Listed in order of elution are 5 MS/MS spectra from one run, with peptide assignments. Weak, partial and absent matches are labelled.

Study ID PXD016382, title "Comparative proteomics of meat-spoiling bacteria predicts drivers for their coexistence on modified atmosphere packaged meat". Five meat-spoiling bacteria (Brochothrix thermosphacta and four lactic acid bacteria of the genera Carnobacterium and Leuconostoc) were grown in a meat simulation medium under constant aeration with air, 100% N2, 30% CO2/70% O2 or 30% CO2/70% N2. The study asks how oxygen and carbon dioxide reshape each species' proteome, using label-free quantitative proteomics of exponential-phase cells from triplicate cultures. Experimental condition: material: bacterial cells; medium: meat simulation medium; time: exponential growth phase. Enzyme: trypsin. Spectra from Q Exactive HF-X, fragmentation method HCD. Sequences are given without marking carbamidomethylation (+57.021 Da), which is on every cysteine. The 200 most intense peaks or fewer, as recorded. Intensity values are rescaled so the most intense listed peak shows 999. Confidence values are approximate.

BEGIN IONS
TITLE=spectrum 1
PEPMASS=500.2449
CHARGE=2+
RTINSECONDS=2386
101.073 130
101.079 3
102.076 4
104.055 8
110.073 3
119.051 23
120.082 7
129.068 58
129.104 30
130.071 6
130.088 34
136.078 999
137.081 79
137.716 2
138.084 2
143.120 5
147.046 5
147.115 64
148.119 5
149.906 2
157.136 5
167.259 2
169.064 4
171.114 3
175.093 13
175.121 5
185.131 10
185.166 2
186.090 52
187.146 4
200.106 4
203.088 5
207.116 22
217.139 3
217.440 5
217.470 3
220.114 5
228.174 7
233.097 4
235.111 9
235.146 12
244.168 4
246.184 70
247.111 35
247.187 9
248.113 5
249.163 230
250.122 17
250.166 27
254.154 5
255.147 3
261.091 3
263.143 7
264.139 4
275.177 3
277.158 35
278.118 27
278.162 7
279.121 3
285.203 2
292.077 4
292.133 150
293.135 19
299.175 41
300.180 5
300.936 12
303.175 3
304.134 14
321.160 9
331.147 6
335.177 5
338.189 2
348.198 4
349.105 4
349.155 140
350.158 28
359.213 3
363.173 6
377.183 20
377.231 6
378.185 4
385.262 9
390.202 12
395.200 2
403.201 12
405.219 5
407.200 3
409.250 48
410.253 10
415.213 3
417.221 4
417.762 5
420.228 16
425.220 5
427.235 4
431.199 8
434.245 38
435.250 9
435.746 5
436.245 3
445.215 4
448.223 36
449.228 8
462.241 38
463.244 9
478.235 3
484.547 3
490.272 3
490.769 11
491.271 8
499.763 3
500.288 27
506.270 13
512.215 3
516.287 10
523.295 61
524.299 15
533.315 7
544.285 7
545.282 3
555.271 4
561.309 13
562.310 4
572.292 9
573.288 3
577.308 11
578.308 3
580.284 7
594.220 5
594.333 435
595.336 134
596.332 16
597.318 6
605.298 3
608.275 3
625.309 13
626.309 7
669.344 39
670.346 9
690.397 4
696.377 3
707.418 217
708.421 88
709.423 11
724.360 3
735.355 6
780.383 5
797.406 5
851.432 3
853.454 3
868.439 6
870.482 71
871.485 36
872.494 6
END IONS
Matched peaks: 175.12 (y1 +R), 338.19 (y2 +Y), 425.22 (y3 +S), 572.29 (y4 +F), 669.34 (y5 +P), 335.18 (y5(2+)), 797.41 (y6 +Q), 868.44 (y7 +A), 203.09 (b2 +MA), 331.15 (b3 +Q), 321.16 (y2-17), 407.20 (y3-18), 390.20 (y6-18(2+)), 175.09 (a2), 104.06 (Imm-M), 120.08 (Imm-F), 136.08 (Imm-Y), 137.08 (Imm-Y iso1), 138.08 (Imm-Y iso2), 670.35 (y5 iso1)
Possible peptides:
1) MAQPFSYR 60%

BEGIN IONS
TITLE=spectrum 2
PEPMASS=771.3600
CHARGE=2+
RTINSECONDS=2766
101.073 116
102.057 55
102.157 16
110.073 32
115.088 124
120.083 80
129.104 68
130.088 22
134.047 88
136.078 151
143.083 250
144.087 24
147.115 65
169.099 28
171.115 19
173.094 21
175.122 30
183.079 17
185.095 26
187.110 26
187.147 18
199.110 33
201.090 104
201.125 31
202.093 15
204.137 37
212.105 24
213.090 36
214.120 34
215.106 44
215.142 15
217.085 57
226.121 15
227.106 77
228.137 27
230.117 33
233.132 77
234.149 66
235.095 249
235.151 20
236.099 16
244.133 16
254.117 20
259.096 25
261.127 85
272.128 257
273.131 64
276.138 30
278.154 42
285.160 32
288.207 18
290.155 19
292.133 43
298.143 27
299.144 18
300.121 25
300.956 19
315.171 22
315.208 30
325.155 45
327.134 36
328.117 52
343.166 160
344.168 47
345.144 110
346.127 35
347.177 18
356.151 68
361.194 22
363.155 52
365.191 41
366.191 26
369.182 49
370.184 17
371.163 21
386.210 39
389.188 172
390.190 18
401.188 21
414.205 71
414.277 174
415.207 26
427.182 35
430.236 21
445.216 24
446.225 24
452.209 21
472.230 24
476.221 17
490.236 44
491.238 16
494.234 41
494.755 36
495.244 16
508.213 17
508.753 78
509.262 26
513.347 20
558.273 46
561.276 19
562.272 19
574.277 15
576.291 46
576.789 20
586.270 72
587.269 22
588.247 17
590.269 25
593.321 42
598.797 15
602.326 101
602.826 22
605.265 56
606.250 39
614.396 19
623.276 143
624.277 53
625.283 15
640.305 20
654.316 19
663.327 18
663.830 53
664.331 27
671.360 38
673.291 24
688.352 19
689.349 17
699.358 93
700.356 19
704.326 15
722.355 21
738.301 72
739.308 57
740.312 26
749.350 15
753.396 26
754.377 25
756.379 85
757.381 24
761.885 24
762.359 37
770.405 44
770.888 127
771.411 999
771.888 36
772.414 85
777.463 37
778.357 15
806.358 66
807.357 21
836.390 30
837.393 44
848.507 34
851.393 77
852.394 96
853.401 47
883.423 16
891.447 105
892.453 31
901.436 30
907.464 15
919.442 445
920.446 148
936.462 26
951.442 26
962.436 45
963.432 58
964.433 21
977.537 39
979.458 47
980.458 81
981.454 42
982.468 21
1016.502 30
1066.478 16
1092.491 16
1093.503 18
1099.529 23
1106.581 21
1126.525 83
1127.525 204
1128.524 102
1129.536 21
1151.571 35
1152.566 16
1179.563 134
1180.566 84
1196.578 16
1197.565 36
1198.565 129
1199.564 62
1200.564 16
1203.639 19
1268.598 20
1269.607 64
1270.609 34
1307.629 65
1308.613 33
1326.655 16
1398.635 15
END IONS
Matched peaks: 134.05 (y1 +D), 235.10 (y2 +T), 363.16 (y3 +Q), 623.28 (y5 +PY), 1093.50 (y9), 171.12 (b2 +LG), 586.27 (b5 +YDH), 699.36 (b6 +L), 756.38 (b7 +G), 919.44 (b8 +Y), 1016.50 (b9 +P), 508.75 (b9(2+)), 1179.56 (b10 +Y), 1307.63 (b11 +Q), 654.32 (b11(2+)), 217.09 (y2-18), 345.14 (y3-18), 346.13 (y3-17), 508.21 (y4-18), 605.27 (y5-18), 606.25 (y5-17), 901.44 (b8-18), 558.27 (a5), 671.36 (a6), 891.45 (a8), 1151.57 (a10), 762.36 (precursor-18(2+)), 389.19 (int. PYQ), 490.24 (int. PYQT), 101.07 (Imm-Q), 110.07 (Imm-H), 136.08 (Imm-Y), 236.10 (y2 iso1), 390.19 (int. PYQ iso1), 491.24 (int. PYQT iso1), 587.27 (b5 iso1), 624.28 (y5 iso1), 625.28 (y5 iso2), 700.36 (b6 iso1), 757.38 (b7 iso1), 892.45 (a8 iso1), 920.45 (b8 iso1), 1152.57 (a10 iso1), 1180.57 (b10 iso1)
Possible peptides:
1) LGYDHLGYPYQTD 99%
Precursor mass error: +14.3 ppm
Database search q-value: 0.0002
Protein: Holliday junction branch migration complex subunit RuvB (ruvB, A0AAW9JP92)
Another precursor seems to contribute: AAEAAFQLDEEMSK, charge 2, m/z 770.37; its peaks: 143.08 (b2), 147.12 (y1), 234.15 (y2), 272.13 (b3), 343.17 (b4), 365.19 (y3), 414.21 (b5), 494.23 (y4), 561.28 (b6), 851.39 (y7), 979.46 (y8), 1126.53 (y9), 1197.57 (y10), 1268.60 (y11)

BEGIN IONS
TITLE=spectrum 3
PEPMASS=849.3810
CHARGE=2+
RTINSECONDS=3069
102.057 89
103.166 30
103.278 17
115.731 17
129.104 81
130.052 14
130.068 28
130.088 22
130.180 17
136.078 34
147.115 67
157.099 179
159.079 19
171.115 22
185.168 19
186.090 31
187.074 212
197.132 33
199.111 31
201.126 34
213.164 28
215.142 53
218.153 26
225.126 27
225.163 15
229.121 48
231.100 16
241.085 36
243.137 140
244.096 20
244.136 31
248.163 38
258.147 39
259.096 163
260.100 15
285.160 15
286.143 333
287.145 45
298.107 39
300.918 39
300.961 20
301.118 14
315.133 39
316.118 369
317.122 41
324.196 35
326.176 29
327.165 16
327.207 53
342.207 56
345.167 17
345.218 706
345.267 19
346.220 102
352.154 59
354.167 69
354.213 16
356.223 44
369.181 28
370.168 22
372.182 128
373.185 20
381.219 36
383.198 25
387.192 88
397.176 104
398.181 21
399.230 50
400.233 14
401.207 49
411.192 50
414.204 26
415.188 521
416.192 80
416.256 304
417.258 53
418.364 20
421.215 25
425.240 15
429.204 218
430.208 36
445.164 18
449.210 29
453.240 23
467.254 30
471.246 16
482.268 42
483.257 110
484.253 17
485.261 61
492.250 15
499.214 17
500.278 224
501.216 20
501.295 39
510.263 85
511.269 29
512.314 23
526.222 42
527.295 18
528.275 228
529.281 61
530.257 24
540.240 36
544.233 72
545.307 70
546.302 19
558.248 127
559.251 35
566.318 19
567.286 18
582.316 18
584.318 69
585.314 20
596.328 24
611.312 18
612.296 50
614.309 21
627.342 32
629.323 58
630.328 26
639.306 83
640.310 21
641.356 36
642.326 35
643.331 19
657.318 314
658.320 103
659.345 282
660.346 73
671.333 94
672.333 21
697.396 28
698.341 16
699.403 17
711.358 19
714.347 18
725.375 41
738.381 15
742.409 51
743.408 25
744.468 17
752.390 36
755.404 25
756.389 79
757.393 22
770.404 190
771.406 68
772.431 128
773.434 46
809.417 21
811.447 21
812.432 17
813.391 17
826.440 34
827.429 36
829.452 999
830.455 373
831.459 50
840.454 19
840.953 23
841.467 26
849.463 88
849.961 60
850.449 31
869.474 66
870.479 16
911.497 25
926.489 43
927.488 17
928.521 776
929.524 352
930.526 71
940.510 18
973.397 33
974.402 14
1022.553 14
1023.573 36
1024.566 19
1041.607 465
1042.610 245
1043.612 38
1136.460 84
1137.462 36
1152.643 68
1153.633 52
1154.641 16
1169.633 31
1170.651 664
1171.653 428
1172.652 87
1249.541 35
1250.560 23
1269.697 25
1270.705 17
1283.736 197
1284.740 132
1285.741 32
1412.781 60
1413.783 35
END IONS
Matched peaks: 698.34 (y6), 973.40 (y8 +CD), 1136.46 (y9 +Y), 1249.54 (y10 +I), 229.12 (b2 +DL), 286.14 (b3 +G), 449.21 (b4 +Y), 201.13 (a2), 258.15 (a3), 421.22 (a4), 136.08 (Imm-Y), 287.15 (b3 iso1), 974.40 (y8 iso1), 1137.46 (y9 iso1)
Possible peptides:
1) DLGYIYCDTGAMYR 90%
Precursor mass error: +14.7 ppm
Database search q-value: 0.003
Protein: Cytidylate kinase (cmk, A0AAW9K8D0)
Another precursor seems to contribute: VGEEIEIVGINEAPTK, charge 2, m/z 849.46; its peaks: 147.12 (y1), 157.10 (b2), 248.16 (y2), 345.22 (y3), 415.19 (b4), 416.26 (y4), 528.28 (b5), 657.32 (b6), 659.35 (y6), 770.40 (b7), 772.43 (y7), 829.45 (y8), 869.47 (b8), 926.49 (b9), 928.52 (y9), 1041.61 (y10), 1170.65 (y11), 1283.74 (y12), 1412.78 (y13)

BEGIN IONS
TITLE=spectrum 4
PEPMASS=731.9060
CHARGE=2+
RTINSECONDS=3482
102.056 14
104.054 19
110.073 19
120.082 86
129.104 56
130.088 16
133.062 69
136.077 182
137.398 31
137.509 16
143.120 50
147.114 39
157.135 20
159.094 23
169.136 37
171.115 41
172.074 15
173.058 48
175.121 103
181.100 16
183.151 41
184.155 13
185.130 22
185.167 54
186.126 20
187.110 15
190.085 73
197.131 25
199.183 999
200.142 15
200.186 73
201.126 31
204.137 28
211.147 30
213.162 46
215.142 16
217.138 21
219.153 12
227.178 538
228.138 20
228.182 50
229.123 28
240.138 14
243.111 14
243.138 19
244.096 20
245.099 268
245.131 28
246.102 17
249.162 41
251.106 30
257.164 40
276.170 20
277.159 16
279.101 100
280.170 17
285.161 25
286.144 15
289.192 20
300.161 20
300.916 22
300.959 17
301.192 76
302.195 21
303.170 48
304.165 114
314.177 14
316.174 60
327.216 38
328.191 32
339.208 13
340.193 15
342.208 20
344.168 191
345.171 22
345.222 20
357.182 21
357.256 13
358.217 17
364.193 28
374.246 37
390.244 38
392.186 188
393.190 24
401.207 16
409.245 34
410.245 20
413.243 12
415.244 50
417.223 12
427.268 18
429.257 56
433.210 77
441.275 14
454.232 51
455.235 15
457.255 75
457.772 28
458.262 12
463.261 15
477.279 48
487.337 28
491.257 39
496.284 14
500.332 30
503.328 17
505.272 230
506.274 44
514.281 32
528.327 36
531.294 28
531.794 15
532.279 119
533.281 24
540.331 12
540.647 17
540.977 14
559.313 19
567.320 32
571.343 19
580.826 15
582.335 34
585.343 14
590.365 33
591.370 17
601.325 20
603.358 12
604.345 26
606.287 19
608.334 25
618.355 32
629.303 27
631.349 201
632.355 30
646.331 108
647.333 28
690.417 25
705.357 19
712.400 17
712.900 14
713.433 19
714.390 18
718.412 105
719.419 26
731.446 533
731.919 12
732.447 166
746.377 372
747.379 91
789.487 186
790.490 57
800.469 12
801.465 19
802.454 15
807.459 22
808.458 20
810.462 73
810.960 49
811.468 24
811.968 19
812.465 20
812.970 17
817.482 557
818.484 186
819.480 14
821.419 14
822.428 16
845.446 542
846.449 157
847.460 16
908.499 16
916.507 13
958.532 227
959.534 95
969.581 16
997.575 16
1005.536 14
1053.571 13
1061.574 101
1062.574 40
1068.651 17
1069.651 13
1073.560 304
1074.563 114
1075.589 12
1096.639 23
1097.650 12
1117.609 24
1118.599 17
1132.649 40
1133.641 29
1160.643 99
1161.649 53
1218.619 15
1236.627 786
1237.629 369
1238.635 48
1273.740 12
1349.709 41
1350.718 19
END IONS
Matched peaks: 175.12 (y1 +R), 304.17 (y2 +E), 433.21 (y3 +E), 532.28 (y4 +V), 631.35 (y5 +V), 746.38 (y6 +D), 845.45 (y7 +V), 958.53 (y8 +I), 1073.56 (y9 +D), 1236.63 (y10 +Y), 1349.71 (y11 +I), 227.18 (b2 +II), 390.24 (b3 +Y), 505.27 (b4 +D), 618.36 (b5 +I), 1218.62 (y10-18), 199.18 (a2), 477.28 (a4), 590.37 (a5), 185.17 (int. IV-28), 201.13 (int. DI-28), 213.16 (int. IV), 229.12 (int. DI), 249.16 (int. IY-28), 251.11 (int. YD-28), 277.16 (int. IY), 279.10 (int. YD), 314.18 (int. VDV), 328.19 (int. DIV), 392.19 (int. IYD), 413.24 (int. VDVV), 491.26 (int. YDIV), 102.06 (Imm-E), 136.08 (Imm-Y), 200.19 (a2 iso1), 228.18 (b2 iso1), 393.19 (int. IYD iso1), 506.27 (b4 iso1), 533.28 (y4 iso1), 591.37 (a5 iso1), 632.36 (y5 iso1), 747.38 (y6 iso1), 846.45 (y7 iso1), 959.53 (y8 iso1), 1074.56 (y9 iso1), 1237.63 (y10 iso1), 1238.64 (y10 iso2), 1350.72 (y11 iso1)
Possible peptides:
1) IIYDIVDVVEER 99%
Precursor mass error: +17.7 ppm
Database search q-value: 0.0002
Protein: Septum site-determining protein MinD (minD, A0AAW9JUJ1)

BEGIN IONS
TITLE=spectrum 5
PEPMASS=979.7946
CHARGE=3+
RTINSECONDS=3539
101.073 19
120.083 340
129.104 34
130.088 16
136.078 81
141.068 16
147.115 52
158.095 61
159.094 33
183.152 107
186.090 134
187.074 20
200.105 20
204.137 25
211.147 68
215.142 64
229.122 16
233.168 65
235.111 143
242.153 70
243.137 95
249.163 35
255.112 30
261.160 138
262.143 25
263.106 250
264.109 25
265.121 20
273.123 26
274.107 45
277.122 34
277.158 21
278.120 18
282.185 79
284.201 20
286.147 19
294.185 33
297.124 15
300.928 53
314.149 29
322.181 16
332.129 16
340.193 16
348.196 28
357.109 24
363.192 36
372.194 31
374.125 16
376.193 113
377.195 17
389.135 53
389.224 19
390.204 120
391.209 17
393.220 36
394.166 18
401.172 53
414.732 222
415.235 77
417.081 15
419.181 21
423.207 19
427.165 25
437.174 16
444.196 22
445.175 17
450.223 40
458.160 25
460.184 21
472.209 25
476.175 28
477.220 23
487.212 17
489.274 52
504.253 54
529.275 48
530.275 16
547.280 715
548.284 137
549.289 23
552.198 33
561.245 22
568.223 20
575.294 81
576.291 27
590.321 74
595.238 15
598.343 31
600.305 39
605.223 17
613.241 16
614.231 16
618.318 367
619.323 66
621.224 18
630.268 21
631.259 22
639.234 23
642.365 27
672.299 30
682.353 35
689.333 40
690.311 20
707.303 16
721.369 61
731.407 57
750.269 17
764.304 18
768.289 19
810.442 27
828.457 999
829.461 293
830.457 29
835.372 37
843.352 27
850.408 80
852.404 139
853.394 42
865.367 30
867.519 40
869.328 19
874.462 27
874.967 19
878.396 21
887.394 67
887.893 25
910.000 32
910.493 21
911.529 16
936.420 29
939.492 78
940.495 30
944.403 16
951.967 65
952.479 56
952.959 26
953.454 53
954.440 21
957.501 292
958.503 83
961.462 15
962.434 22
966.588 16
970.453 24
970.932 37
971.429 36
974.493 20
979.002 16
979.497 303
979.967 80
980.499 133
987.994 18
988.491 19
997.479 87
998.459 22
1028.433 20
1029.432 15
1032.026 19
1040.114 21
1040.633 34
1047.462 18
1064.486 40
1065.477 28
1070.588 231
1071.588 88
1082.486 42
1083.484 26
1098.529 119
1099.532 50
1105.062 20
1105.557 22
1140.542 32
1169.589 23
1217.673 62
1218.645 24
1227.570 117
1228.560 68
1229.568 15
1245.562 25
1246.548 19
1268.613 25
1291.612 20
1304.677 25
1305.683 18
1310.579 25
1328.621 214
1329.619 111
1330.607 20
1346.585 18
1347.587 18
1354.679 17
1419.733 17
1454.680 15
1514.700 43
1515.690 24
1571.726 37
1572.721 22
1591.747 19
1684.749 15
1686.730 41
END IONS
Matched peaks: 147.12 (y1 +K), 262.14 (y2 +D), 363.19 (y3 +T), 450.22 (y4 +S), 547.28 (y5 +P), 618.32 (y6 +A), 731.41 (y7 +I), 828.46 (y8 +P), 414.73 (y8(2+)), 957.50 (y9 +E), 1070.59 (y10 +L), 1419.73 (y13 +DSF), 263.11 (b2 +DF), 376.19 (b3 +I), 504.25 (b4 +Q), 575.29 (b5 +A), 689.33 (b6 +N), 852.40 (b7 +Y), 953.45 (b8 +T), 1082.49 (b9 +E), 1245.56 (b10 +Y), 129.10 (y1-18), 130.09 (y1-17), 600.31 (y6-18), 810.44 (y8-18), 939.49 (y9-18), 835.37 (b7-17), 936.42 (b8-17), 1064.49 (b9-18), 235.11 (a2), 348.20 (a3), 158.10 (int. AN-28), 183.15 (int. PI-28), 186.09 (int. AN), 200.11 (int. QA), 211.15 (int. PI), 215.14 (int. LE-28), 242.15 (int. IQ), 243.14 (int. LE), 265.12 (int. YT), 274.11 (int. TGD), 278.12 (int. NY), 282.19 (int. PIA), 314.15 (int. QAN), 322.18 (int. LEP-18), 340.19 (int. LEP), 389.14 (int. TGDD), 389.22 (int. FIQ), 394.17 (int. YTE), 401.17 (int. PSTD), 437.17 (int. YTGD), 101.07 (Imm-Q), 120.08 (Imm-F), 136.08 (Imm-Y), 264.11 (b2 iso1), 377.20 (b3 iso1), 415.24 (y8(2+) iso1), 548.28 (y5 iso1), 549.29 (y5 iso2), 619.32 (y6 iso1), 829.46 (y8 iso1), 830.46 (y8 iso2), 940.50 (y9-18 iso1), 958.50 (y9 iso1), 1071.59 (y10 iso1), 1083.48 (b9 iso1)
Possible peptides:
1) DFIQANYTEYTGDDSFLEPIAPSTDK 99%
Precursor mass error: +12.9 ppm
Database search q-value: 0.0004